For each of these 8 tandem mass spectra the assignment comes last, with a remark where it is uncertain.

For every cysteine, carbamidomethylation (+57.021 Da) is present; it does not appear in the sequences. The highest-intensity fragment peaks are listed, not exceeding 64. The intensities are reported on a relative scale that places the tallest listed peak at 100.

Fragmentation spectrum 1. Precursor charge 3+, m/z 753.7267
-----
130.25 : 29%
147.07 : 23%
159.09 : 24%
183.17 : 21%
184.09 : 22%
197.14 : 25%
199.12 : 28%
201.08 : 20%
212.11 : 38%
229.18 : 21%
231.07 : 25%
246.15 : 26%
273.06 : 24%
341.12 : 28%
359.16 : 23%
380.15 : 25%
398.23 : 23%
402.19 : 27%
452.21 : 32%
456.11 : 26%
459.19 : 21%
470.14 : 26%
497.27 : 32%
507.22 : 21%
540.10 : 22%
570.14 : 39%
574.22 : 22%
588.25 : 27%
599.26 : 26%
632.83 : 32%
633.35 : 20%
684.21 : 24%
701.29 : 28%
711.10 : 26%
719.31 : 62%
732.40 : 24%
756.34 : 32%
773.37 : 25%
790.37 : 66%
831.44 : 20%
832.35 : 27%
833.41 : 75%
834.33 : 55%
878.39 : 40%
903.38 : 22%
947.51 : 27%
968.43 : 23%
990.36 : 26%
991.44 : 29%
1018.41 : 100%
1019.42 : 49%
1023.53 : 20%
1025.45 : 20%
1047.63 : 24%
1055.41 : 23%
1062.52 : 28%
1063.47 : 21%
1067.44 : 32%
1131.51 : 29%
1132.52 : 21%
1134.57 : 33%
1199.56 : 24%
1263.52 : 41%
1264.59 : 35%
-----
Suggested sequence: no reliable match

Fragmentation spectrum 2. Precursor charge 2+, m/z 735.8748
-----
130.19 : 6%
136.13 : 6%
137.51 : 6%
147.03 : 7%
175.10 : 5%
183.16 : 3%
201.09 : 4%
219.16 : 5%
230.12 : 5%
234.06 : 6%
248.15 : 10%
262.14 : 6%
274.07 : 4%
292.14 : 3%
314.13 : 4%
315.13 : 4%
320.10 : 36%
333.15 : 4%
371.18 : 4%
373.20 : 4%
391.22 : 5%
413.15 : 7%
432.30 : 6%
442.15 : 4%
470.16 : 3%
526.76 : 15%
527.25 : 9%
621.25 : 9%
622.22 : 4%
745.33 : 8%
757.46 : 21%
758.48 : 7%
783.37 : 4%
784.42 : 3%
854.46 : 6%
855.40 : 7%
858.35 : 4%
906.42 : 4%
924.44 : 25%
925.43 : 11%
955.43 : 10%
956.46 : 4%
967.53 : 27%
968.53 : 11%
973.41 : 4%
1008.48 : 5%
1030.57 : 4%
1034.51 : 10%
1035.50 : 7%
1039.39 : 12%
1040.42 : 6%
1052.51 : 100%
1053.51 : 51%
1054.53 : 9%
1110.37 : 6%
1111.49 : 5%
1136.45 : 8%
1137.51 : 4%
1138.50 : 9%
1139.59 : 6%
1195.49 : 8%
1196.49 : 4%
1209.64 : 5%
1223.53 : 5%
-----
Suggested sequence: GDFVPTATIDALTK with a sodium ion in place of a proton (+21.982 Da) (unlocalised)
Conf.: 90%
Other contenders: -
Labelled peaks:
-----
130.19 : 6% ?
136.13 : 6% ?
137.51 : 6% ?
147.03 : 7% y1
175.10 : 5% ?
183.16 : 3% ?
201.09 : 4% ?
219.16 : 5% ?
230.12 : 5% y2-H2O
234.06 : 6% ?
248.15 : 10% y2
262.14 : 6% ?
274.07 : 4% ?
292.14 : 3% a3
314.13 : 4% ?
315.13 : 4% ?
320.10 : 36% b3
333.15 : 4% ?
371.18 : 4% ?
373.20 : 4% ?
391.22 : 5% a4
413.15 : 7% ?
432.30 : 6% y4
442.15 : 4% ?
470.16 : 3% ?
526.76 : 15% y10^2
527.25 : 9% ?
621.25 : 9% ?
622.22 : 4% ?
745.33 : 8% ?
757.46 : 21% ?
758.48 : 7% ?
783.37 : 4% y7
784.42 : 3% ?
854.46 : 6% y8
855.40 : 7% ?
858.35 : 4% ?
906.42 : 4% ?
924.44 : 25% ?
925.43 : 11% ?
955.43 : 10% y9
956.46 : 4% y9+i
967.53 : 27% ?
968.53 : 11% ?
973.41 : 4% ?
1008.48 : 5% ?
1030.57 : 4% ?
1034.51 : 10% y10-H2O
1035.50 : 7% ?
1039.39 : 12% b10
1040.42 : 6% b10+i
1052.51 : 100% y10
1053.51 : 51% y10+i
1054.53 : 9% ?
1110.37 : 6% b11
1111.49 : 5% b11+i
1136.45 : 8% ?
1137.51 : 4% ?
1138.50 : 9% ?
1139.59 : 6% ?
1195.49 : 8% ?
1196.49 : 4% ?
1209.64 : 5% ?
1223.53 : 5% b12
-----

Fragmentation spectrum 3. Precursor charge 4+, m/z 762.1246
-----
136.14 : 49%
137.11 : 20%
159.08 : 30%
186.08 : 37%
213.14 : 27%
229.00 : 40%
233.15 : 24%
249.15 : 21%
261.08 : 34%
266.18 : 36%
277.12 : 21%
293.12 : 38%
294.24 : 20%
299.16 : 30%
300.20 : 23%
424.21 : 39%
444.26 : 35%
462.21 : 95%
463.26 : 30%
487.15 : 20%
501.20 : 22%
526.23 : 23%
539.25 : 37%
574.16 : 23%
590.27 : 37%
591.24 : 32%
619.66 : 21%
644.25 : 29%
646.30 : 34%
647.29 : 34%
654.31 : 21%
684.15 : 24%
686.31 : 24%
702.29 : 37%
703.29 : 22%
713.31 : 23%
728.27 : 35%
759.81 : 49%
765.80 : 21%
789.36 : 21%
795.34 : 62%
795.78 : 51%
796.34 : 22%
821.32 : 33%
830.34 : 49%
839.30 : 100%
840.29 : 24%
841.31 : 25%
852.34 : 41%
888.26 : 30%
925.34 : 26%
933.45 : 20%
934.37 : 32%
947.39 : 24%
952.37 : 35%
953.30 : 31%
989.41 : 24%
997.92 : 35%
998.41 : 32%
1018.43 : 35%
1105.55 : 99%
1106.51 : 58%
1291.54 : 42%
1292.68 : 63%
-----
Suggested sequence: M[Oxidation]LYDN[Deamidated]GQIVEYLANLWSAGYHKPAFK
Conf.: 95%
Other contenders: -
Precursor error: -1.6 ppm; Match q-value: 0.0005
Labelled peaks:
-----
136.14 : 49% immonium Y
137.11 : 20% ?
159.08 : 30% immonium W
186.08 : 37% ?
213.14 : 27% ?
229.00 : 40% ?
233.15 : 24% a2
249.15 : 21% ?
261.08 : 34% b2
266.18 : 36% ?
277.12 : 21% y2-NH3
293.12 : 38% ?
294.24 : 20% ?
299.16 : 30% ?
300.20 : 23% ?
424.21 : 39% b3
444.26 : 35% y4-H2O
462.21 : 95% y4
463.26 : 30% y4+i
487.15 : 20% ?
501.20 : 22% ?
526.23 : 23% b9^2
539.25 : 37% b4
574.16 : 23% ?
590.27 : 37% y5
591.24 : 32% ?
619.66 : 21% ?
644.25 : 29% ?
646.30 : 34% y11^2
647.29 : 34% ?
654.31 : 21% b5
684.15 : 24% ?
686.31 : 24% ?
702.29 : 37% ?
703.29 : 22% ?
713.31 : 23% ?
728.27 : 35% ?
759.81 : 49% y13^2
765.80 : 21% ?
789.36 : 21% ?
795.34 : 62% y14^2
795.78 : 51% ?
796.34 : 22% ?
821.32 : 33% b14^2 or b7-H2O
830.34 : 49% ?
839.30 : 100% b7
840.29 : 24% b7+i
841.31 : 25% ?
852.34 : 41% y15^2
888.26 : 30% ?
925.34 : 26% ?
933.45 : 20% y16^2
934.37 : 32% b8-H2O
947.39 : 24% y8
952.37 : 35% b8
953.30 : 31% ?
989.41 : 24% ?
997.92 : 35% y17^2
998.41 : 32% ?
1018.43 : 35% y9
1105.55 : 99% y10
1106.51 : 58% y10+i
1291.54 : 42% y11
1292.68 : 63% b22^2
-----

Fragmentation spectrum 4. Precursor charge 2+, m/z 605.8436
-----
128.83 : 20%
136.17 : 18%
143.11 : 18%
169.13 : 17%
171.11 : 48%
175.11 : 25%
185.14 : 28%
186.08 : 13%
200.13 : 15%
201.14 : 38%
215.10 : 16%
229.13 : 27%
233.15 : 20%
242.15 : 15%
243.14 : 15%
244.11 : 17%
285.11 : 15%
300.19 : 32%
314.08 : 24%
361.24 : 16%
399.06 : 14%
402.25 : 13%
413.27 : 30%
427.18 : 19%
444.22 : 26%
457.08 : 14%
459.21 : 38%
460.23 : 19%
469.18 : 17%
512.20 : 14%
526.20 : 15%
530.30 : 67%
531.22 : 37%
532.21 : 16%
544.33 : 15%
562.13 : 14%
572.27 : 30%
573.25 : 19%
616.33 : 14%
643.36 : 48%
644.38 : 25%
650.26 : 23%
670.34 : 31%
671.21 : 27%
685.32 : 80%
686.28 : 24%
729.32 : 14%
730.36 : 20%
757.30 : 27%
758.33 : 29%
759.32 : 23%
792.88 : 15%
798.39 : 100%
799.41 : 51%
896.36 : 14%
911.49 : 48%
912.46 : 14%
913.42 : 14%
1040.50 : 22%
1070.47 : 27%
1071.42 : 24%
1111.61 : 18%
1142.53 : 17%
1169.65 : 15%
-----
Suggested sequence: VAEIIIQRPGD
Conf.: 99%
Other contenders: -
Precursor error: +0.8 ppm; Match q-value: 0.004
Labelled peaks:
-----
128.83 : 20% ?
136.17 : 18% ?
143.11 : 18% a2
169.13 : 17% ?
171.11 : 48% b2
175.11 : 25% ?
185.14 : 28% ?
186.08 : 13% ?
200.13 : 15% ?
201.14 : 38% ?
215.10 : 16% ?
229.13 : 27% ?
233.15 : 20% ?
242.15 : 15% ?
243.14 : 15% ?
244.11 : 17% ?
285.11 : 15% ?
300.19 : 32% b3
314.08 : 24% ?
361.24 : 16% ?
399.06 : 14% ?
402.25 : 13% ?
413.27 : 30% b4
427.18 : 19% y4-NH3
444.22 : 26% y4
457.08 : 14% ?
459.21 : 38% ?
460.23 : 19% ?
469.18 : 17% ?
512.20 : 14% ?
526.20 : 15% b5
530.30 : 67% ?
531.22 : 37% ?
532.21 : 16% ?
544.33 : 15% ?
562.13 : 14% ?
572.27 : 30% y5
573.25 : 19% ?
616.33 : 14% ?
643.36 : 48% ?
644.38 : 25% ?
650.26 : 23% ?
670.34 : 31% ?
671.21 : 27% ?
685.32 : 80% y6
686.28 : 24% y6+i
729.32 : 14% ?
730.36 : 20% ?
757.30 : 27% ?
758.33 : 29% ?
759.32 : 23% ?
792.88 : 15% ?
798.39 : 100% y7
799.41 : 51% y7+i
896.36 : 14% ?
911.49 : 48% y8
912.46 : 14% y8+i
913.42 : 14% ?
1040.50 : 22% y9
1070.47 : 27% ?
1071.42 : 24% ?
1111.61 : 18% y10
1142.53 : 17% ?
1169.65 : 15% ?
-----

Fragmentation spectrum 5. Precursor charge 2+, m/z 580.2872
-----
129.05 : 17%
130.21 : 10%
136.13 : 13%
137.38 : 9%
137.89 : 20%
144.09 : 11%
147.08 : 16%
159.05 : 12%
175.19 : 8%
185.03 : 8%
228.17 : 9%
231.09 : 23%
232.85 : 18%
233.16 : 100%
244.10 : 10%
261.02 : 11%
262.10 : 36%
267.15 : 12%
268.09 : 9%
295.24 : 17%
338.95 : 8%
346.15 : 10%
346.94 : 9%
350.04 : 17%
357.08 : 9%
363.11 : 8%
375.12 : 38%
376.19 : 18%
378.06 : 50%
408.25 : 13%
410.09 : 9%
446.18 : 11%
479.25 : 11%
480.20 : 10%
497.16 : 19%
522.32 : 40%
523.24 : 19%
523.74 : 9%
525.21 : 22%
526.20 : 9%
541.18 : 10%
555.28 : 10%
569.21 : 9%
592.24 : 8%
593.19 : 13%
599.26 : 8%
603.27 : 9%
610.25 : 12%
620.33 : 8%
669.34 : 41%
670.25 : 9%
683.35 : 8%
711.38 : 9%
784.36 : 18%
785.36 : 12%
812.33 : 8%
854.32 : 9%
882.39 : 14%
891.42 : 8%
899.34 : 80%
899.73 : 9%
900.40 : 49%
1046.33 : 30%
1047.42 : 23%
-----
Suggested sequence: LFN[Deamidated]DFFLDK
Conf.: 99%
Other contenders: -
Precursor error: +0.1 ppm; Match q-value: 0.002
Labelled peaks:
-----
129.05 : 17% y1-H2O
130.21 : 10% ?
136.13 : 13% ?
137.38 : 9% ?
137.89 : 20% ?
144.09 : 11% ?
147.08 : 16% y1
159.05 : 12% ?
175.19 : 8% ?
185.03 : 8% ?
228.17 : 9% ?
231.09 : 23% ?
232.85 : 18% ?
233.16 : 100% a2
244.10 : 10% y2-H2O or b2-NH3
261.02 : 11% b2
262.10 : 36% y2
267.15 : 12% ?
268.09 : 9% ?
295.24 : 17% ?
338.95 : 8% ?
346.15 : 10% ?
346.94 : 9% ?
350.04 : 17% ?
357.08 : 9% ?
363.11 : 8% ?
375.12 : 38% y3
376.19 : 18% b3
378.06 : 50% ?
408.25 : 13% ?
410.09 : 9% ?
446.18 : 11% ?
479.25 : 11% ?
480.20 : 10% ?
497.16 : 19% ?
522.32 : 40% y4
523.24 : 19% y4+i
523.74 : 9% y8^2
525.21 : 22% ?
526.20 : 9% ?
541.18 : 10% ?
555.28 : 10% ?
569.21 : 9% ?
592.24 : 8% ?
593.19 : 13% ?
599.26 : 8% ?
603.27 : 9% ?
610.25 : 12% a5
620.33 : 8% b5-H2O
669.34 : 41% y5
670.25 : 9% y5+i
683.35 : 8% ?
711.38 : 9% ?
784.36 : 18% y6
785.36 : 12% ?
812.33 : 8% ?
854.32 : 9% ?
882.39 : 14% y7-NH3
891.42 : 8% ?
899.34 : 80% y7
899.73 : 9% ?
900.40 : 49% ?
1046.33 : 30% y8
1047.42 : 23% y8+i
-----

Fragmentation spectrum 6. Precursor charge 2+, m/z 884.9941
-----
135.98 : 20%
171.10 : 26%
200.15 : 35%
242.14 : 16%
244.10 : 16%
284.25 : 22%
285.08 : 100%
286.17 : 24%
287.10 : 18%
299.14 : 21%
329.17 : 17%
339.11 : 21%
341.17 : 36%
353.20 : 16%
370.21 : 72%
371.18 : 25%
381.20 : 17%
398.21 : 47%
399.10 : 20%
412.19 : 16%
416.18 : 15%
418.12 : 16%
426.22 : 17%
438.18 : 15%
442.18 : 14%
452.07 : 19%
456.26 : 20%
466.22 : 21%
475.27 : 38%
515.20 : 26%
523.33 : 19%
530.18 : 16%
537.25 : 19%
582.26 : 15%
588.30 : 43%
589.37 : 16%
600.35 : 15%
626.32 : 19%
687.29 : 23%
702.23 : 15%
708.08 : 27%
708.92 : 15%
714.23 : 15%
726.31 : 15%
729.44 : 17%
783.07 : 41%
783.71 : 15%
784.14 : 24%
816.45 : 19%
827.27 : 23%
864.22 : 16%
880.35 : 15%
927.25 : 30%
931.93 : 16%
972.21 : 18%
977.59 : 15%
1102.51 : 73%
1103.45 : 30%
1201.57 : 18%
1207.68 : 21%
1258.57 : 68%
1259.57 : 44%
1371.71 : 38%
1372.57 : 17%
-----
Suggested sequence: VANILGVN[Deamidated]GNEVISQLK
Conf.: 75%
Other contenders: VANILGVNGN[Deamidated]EVISQLK (25%)
The fragments leave the site open.
Labelled peaks for the leading candidate:
-----
135.98 : 20% ?
171.10 : 26% b2
200.15 : 35% ?
242.14 : 16% y2-H2O
244.10 : 16% ?
284.25 : 22% ?
285.08 : 100% b3
286.17 : 24% ?
287.10 : 18% ?
299.14 : 21% ?
329.17 : 17% ?
339.11 : 21% ?
341.17 : 36% ?
353.20 : 16% ?
370.21 : 72% y3-H2O or a4
371.18 : 25% ?
381.20 : 17% b4-NH3
398.21 : 47% b4
399.10 : 20% ?
412.19 : 16% ?
416.18 : 15% ?
418.12 : 16% ?
426.22 : 17% ?
438.18 : 15% ?
442.18 : 14% ?
452.07 : 19% ?
456.26 : 20% ?
466.22 : 21% ?
475.27 : 38% y4
515.20 : 26% ?
523.33 : 19% ?
530.18 : 16% ?
537.25 : 19% ?
582.26 : 15% ?
588.30 : 43% y5
589.37 : 16% y5+i
600.35 : 15% ?
626.32 : 19% ?
687.29 : 23% y6
702.23 : 15% ?
708.08 : 27% ?
708.92 : 15% ?
714.23 : 15% ?
726.31 : 15% ?
729.44 : 17% ?
783.07 : 41% ?
783.71 : 15% ?
784.14 : 24% ?
816.45 : 19% y7
827.27 : 23% ?
864.22 : 16% ?
880.35 : 15% ?
927.25 : 30% ?
931.93 : 16% ?
972.21 : 18% ?
977.59 : 15% ?
1102.51 : 73% y10
1103.45 : 30% y10+i
1201.57 : 18% y11
1207.68 : 21% ?
1258.57 : 68% y12
1259.57 : 44% y12+i
1371.71 : 38% y13
1372.57 : 17% y13+i
-----

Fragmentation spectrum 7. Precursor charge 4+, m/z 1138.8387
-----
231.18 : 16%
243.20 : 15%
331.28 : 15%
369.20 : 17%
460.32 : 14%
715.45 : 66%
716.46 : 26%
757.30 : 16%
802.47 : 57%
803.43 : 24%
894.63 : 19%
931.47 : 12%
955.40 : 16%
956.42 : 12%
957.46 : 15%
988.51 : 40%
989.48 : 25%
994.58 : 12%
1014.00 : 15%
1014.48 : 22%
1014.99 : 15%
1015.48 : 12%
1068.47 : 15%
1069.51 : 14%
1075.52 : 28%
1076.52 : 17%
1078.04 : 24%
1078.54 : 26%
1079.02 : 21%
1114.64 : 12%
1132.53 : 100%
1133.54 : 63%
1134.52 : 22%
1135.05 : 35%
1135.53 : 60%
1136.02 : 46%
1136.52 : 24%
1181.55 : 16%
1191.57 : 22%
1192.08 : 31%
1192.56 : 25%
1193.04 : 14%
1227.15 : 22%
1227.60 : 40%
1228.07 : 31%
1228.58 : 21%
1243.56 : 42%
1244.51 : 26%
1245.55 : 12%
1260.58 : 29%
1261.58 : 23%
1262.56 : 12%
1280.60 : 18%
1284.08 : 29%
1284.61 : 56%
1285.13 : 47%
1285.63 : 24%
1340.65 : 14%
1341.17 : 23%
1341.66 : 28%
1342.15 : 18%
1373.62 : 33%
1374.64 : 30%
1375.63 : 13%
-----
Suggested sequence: TEFPEDHVLLVNTAHPLIQNLANINQGSIIQGSGESPSAELAK
Conf.: 90%
Other contenders: -
Precursor error: +0.3 ppm
Labelled peaks:
-----
231.18 : 16% b2
243.20 : 15% ?
331.28 : 15% y3
369.20 : 17% ?
460.32 : 14% y4
715.45 : 66% y7
716.46 : 26% y7+i
757.30 : 16% ?
802.47 : 57% y8
803.43 : 24% y8+i
894.63 : 19% ?
931.47 : 12% y9
955.40 : 16% b8
956.42 : 12% b8+i
957.46 : 15% b17^2
988.51 : 40% y10
989.48 : 25% y10+i
994.58 : 12% ?
1014.00 : 15% ?
1014.48 : 22% ?
1014.99 : 15% ?
1015.48 : 12% ?
1068.47 : 15% b9
1069.51 : 14% ?
1075.52 : 28% y11
1076.52 : 17% y11+i
1078.04 : 24% ?
1078.54 : 26% b19^2
1079.02 : 21% ?
1114.64 : 12% ?
1132.53 : 100% y12
1133.54 : 63% y12+i
1134.52 : 22% ?
1135.05 : 35% ?
1135.53 : 60% b20^2
1136.02 : 46% ?
1136.52 : 24% ?
1181.55 : 16% b10
1191.57 : 22% ?
1192.08 : 31% b21^2
1192.56 : 25% ?
1193.04 : 14% ?
1227.15 : 22% ?
1227.60 : 40% b22^2
1228.07 : 31% ?
1228.58 : 21% ?
1243.56 : 42% y13-NH3
1244.51 : 26% y13-NH3+i
1245.55 : 12% ?
1260.58 : 29% y13
1261.58 : 23% y13+i
1262.56 : 12% ?
1280.60 : 18% b11
1284.08 : 29% ?
1284.61 : 56% b23^2
1285.13 : 47% ?
1285.63 : 24% ?
1340.65 : 14% ?
1341.17 : 23% b24^2
1341.66 : 28% b38^3
1342.15 : 18% ?
1373.62 : 33% y14
1374.64 : 30% y14+i
1375.63 : 13% ?
-----

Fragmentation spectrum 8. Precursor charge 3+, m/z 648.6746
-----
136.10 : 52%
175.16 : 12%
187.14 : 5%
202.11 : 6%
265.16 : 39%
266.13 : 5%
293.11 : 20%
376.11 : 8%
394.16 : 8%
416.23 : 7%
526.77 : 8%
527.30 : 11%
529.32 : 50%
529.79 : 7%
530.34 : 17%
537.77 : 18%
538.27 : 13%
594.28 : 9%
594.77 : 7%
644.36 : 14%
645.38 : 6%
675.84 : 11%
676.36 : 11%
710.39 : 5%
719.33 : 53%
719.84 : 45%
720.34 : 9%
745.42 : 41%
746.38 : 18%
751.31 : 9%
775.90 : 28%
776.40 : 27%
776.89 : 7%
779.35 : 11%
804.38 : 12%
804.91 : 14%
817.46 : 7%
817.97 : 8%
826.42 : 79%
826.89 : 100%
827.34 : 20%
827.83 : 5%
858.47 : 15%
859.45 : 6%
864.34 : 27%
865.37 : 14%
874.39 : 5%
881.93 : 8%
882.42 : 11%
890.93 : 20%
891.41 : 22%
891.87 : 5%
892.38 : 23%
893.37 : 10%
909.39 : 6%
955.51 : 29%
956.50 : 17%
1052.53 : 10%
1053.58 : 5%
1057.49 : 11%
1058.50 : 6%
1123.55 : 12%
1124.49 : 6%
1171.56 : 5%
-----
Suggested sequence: not identified

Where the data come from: The sample comes from Trichodesmium erythraeum IMS101. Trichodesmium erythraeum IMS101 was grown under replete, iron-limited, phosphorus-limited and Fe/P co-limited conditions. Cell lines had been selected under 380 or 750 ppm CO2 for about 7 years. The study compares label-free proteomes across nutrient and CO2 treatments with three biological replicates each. The sample: strain: IMS101. Protease: trypsin. Instrument = Orbitrap Fusion. Expect fragment mass errors of up to 0.5 m/z.